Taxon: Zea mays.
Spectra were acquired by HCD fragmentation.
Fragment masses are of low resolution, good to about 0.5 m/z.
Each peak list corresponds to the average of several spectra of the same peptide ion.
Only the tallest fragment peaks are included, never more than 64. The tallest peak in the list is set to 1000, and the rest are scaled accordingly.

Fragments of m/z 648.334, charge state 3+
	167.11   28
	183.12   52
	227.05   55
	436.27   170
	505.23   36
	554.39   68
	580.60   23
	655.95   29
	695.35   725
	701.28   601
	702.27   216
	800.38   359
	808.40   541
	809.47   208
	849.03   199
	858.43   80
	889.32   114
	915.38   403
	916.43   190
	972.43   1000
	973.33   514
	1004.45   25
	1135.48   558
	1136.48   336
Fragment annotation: 701.28 (y6), 800.38 (y7), 915.38 (y8), 972.43 (y9), 1135.48 (y10), 695.35 (b6), 808.40 (b7), 849.03 (b15++), 554.39 (a5), 702.27 (y6 iso1), 809.47 (b7 iso1), 916.43 (y8 iso1), 973.33 (y9 iso1), 1136.48 (y10 iso1)
Plausible peptides:
  C(cam)VKPPIIYGDVSRPNPM 0.90
Elemental formula: C86H139N23O24S2
Calculated mass: 1941.9805 Da
Order taken from the database: C1-I6, S12-N15, P16-M17